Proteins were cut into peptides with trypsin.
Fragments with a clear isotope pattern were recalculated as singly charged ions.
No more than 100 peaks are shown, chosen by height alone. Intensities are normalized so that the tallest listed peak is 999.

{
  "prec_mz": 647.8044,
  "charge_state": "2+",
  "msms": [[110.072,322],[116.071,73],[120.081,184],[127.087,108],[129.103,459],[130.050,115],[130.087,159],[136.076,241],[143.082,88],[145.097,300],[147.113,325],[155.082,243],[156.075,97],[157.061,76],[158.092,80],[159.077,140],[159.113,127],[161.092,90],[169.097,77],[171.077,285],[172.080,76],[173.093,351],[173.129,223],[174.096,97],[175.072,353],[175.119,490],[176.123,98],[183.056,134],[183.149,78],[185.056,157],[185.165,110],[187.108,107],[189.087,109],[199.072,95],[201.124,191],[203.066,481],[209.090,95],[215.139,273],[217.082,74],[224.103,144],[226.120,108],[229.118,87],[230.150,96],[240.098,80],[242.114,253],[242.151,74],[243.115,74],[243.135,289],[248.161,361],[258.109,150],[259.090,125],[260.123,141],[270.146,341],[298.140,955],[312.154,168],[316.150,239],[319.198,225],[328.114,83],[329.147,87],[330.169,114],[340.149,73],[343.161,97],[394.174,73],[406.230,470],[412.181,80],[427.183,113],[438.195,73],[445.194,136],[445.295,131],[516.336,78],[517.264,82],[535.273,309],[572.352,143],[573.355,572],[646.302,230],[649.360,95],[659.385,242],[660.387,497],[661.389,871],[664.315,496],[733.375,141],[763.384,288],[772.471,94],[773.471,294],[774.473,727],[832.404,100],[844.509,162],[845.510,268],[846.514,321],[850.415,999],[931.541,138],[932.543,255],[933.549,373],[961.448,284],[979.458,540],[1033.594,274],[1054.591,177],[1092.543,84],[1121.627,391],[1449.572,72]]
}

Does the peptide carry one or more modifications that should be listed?
None to report.

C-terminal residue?
Lysine, K.

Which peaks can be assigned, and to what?
y1: 147.113
y2: 248.161
y3: 319.198
y4: 406.230
y5: 535.273
y6: 664.315
y7: 763.384
y8: 850.415
y9: 979.458
y10: 1092.543
b2: 203.066
b3: 316.150
b4: 445.194
y1-H2O: 129.103
y1-NH3: 130.087
y2-H2O: 230.150
y5-H2O: 517.264
y8-H2O: 832.404
y9-H2O: 961.448
b2-H2O: 185.056
b3-H2O: 298.140
b4-H2O: 427.183
a2: 175.072
internal-SAT-H2O: 242.114
internal-SAT: 260.123
internal-SLE-H2O: 312.154
internal-SLE: 330.169
internal-SAT-H2O iso1: 243.115

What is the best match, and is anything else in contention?
DSLESVEESATK
Match probability: 99%

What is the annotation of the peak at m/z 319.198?
Peak m/z 319.198 -> y3: the last 3 residues (ATK), charge 1+.

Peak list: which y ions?
y1, y2, y3, y4, y5, y6, y7, y8, y9 and y10.

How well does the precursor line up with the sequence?
The m/z calculates to 647.8041, so the error is +0.5 ppm.

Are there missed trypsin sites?
No site was missed.